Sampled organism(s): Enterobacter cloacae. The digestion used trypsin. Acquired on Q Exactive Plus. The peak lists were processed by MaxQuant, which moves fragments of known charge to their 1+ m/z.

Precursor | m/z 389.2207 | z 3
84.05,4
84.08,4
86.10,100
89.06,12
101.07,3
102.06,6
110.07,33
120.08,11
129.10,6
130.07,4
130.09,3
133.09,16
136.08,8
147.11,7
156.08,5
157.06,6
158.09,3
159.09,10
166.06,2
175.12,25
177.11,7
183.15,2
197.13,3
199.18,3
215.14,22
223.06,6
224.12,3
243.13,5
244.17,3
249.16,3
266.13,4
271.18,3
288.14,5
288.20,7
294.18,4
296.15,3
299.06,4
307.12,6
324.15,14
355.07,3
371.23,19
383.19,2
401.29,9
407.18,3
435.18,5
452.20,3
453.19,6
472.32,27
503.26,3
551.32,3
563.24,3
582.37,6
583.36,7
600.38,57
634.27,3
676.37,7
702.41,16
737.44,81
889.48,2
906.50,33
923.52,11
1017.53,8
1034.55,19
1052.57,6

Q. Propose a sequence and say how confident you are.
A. LEWHQALLR
Posterior probability: 0.99

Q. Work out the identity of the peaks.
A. 84.05 = immonium E-H2O, 86.10 = immonium L/I, 101.07 = immonium Q, 102.06 = immonium E, 110.07 = immonium H, 158.09 = y1-NH3, 159.09 = immonium W, 175.12 = y1, 215.14 = a2, 243.13 = b2, 266.13 = internal HQ, 271.18 = y2-NH3, 288.20 = y2, 296.15 = internal WH-CO, 324.15 = internal WH, 401.29 = y3, 435.18 = internal EWH-H2O, 452.20 = internal WHQ, 453.19 = internal EWH, 472.32 = y4, 583.36 = y5-NH3, 600.38 = y5, 737.44 = y6, 906.50 = y7-NH3, 923.52 = y7, 1034.55 = y8-H2O, 1052.57 = y8

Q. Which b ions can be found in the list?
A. b2.

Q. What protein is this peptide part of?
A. Aspartate--ammonia ligase (asnA, A0AB37VLY0), residues 276 to 284; number of other genes with the same peptide: 1.